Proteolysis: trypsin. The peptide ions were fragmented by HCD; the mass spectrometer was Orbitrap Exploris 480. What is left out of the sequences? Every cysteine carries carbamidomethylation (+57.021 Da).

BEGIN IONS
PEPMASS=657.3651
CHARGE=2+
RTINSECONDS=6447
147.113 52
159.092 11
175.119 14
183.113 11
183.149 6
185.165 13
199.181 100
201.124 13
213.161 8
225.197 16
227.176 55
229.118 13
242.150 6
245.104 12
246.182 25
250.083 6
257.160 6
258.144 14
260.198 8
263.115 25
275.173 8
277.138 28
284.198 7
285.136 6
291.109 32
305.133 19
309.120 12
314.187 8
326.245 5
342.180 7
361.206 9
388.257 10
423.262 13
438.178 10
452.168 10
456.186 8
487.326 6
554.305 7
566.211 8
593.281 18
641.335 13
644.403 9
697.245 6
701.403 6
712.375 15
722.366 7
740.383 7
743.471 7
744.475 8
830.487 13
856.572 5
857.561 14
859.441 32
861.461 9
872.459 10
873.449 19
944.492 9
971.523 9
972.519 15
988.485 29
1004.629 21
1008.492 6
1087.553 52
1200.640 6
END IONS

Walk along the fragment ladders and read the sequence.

With a charge of 2+, the precursor at m/z 657.3651 amounts to 1312.716 Da as a neutral molecule.

In the y series, reading runs from the C-terminus and begins at water plus a proton (19.018):
y1 147.113: +128.095 = K
y2 260.198: +113.085 = L/I
y3 423.262: +163.064 = Y
y4 554.305: +131.043 = M
y5 641.335: +87.030 = S
y6 712.375: +71.040 = A
y7 859.441: +147.066 = F
y8 988.485: +129.044 = E
y9 1087.553: +99.068 = V
y10 1200.640: +113.087 = L/I
From the final y ion to the full peptide (MH+): 113.08 = L/I

Reading from the N-terminal end, the b series starts at a proton (1.007):
b2 227.176: +226.169 = tentatively L/I + L/I
b3 326.245: +99.069 = V

The matched peptide reads IIVEFASMYLK and has a calculated mass of 1312.710 Da. These steps cannot tell L from I.

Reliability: very strong
Marked peaks: 199.181 -> a2, 227.176 -> b2, 147.113 -> y1, 1087.553 -> y9, 859.441 -> y7, 988.485 -> y8, 712.375 -> y6, 201.124 -> VE-CO internal, 229.118 -> VE internal, 641.335 -> y5, 185.165 -> IV-CO internal, 423.262 -> y3, 213.161 -> IV internal, 260.198 -> y2, 554.305 -> y4, 1200.640 -> y10, 326.245 -> b3